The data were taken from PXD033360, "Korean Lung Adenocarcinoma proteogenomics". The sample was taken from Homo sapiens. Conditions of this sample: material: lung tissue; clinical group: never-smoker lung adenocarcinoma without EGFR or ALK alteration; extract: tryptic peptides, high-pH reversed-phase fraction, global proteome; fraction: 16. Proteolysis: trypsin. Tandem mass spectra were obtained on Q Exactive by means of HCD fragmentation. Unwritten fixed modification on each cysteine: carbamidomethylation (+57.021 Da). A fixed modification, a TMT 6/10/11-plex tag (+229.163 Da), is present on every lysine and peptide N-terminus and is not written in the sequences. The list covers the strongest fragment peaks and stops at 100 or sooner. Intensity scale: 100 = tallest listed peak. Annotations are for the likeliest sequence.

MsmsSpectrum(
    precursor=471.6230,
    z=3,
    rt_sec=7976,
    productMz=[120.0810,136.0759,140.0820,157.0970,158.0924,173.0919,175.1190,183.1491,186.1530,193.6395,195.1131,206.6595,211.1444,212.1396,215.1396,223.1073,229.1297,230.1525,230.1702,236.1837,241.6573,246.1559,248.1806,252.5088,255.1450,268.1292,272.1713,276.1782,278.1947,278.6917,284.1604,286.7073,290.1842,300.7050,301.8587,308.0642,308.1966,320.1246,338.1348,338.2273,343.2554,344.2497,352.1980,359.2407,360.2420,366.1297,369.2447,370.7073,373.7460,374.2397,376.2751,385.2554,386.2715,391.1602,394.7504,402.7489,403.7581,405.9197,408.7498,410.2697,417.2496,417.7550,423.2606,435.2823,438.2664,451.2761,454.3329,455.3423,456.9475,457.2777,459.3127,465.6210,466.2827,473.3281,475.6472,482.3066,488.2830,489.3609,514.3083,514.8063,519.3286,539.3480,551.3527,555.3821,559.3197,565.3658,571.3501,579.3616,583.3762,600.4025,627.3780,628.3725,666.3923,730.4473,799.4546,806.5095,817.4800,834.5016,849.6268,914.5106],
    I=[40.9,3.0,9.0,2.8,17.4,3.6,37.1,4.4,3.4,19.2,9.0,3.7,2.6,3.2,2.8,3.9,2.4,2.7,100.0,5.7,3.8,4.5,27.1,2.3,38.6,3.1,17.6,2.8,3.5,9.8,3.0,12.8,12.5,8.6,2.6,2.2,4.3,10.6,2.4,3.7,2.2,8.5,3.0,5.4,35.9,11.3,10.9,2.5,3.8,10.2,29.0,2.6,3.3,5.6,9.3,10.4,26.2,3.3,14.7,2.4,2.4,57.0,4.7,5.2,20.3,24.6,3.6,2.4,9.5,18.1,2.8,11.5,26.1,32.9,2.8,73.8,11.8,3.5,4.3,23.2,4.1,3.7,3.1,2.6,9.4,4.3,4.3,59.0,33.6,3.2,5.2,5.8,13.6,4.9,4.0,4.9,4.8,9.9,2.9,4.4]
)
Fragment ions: 230.1702: tag ion | 482.3066: y4 | 579.3616: y5 | 417.7550: b5++ | 120.0810: Imm-F | 255.1450: y2-NH3 | 175.1190: y1 | 583.3762: b3-NH3 | 466.2827: b6++ | 514.8063: b7++ | 193.6395: b1++ | 457.2777: b6-H2O++ | 272.1713: y2 | 158.0924: y1-NH3 | 408.7498: b5-H2O++ | 666.3923: y6 | 290.1842: y5++ | 465.6210: p-H2O+++ | 374.2397: b4++ | 834.5016: b5 | 195.1131: int PP | 300.7050: b3++ | 806.5095: a5 | 730.4473: b4-NH3 | 817.4800: b5-NH3 | 183.1491: int PL-CO | 914.5106: y8 | 571.3501: b8++ | 308.1966: int PPL | 241.6573: y4++ | 386.2715: b1 | 600.4025: b3 | 215.1396: int IT | 211.1444: int PL | 385.2554: y3
Best hit: RITFSPPLPR - 0.99
Mods: only the fixed ones
Calculated monoisotopic mass: 1411.8503 Da
Mass error: -2.2 ppm
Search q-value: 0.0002
Precursor neutral mass: 1411.847 Da